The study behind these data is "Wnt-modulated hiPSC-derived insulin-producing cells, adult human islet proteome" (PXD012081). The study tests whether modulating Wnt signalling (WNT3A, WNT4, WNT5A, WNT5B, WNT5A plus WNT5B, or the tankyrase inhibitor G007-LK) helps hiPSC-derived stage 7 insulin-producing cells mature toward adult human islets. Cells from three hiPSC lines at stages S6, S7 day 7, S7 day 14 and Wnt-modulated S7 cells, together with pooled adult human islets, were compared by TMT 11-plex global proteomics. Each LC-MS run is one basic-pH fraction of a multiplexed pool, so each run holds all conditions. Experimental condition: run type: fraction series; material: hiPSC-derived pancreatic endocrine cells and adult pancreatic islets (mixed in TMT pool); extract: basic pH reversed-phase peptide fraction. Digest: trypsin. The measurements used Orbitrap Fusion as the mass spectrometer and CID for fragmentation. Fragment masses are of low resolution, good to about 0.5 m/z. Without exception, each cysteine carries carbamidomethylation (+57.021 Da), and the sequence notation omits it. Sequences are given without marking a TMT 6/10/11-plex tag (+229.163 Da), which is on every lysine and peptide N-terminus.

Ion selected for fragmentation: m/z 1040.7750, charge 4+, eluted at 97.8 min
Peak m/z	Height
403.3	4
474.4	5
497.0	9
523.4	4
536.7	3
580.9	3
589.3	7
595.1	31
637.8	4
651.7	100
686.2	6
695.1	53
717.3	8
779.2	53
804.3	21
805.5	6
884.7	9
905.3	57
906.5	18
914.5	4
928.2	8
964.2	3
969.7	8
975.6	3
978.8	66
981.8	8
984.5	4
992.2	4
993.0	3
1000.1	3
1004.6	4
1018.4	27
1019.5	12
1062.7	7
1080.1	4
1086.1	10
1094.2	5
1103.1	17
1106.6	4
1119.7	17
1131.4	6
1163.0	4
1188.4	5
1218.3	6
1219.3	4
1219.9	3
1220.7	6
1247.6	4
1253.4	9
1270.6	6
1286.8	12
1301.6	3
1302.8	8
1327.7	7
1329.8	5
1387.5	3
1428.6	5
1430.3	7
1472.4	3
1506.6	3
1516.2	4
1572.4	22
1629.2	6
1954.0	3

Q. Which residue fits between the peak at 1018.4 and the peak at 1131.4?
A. The gap is 113.0, which matches leucine or isoleucine (L/I), residue mass 113.1.

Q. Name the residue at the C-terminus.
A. Arginine [R].

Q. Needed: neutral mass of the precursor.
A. The neutral mass is 4159.071 Da, from (m/z − 1.00728) × 4.

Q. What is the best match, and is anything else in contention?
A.
1. RPSFSSTPVISPAPNSTPANSNTNSNSSLITSQDAVER	99%

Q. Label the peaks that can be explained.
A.
497.0	b7++
589.3	y5
595.1	b9++
651.7	b10++
695.1	b11++
717.3	b4 or y6
779.2	b13++
804.3	y7
884.7	b15++
905.3	y8
928.2	b16++
978.8	b17++
1018.4	y9
1019.5	y9 13C
1062.7	b19++
1103.1	y21++
1119.7	b20++
1131.4	y10
1163.0	b21++
1270.6	b23++
1301.6	b10
1302.8	y25++
1327.7	b24++
1428.6	b26++
1430.3	y28++
1506.6	y14

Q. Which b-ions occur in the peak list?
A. b7, b9, b10, b11, b13, b15, b16, b17, b19, b20, b21, b23, b24 and b26.

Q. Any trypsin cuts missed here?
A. None were missed.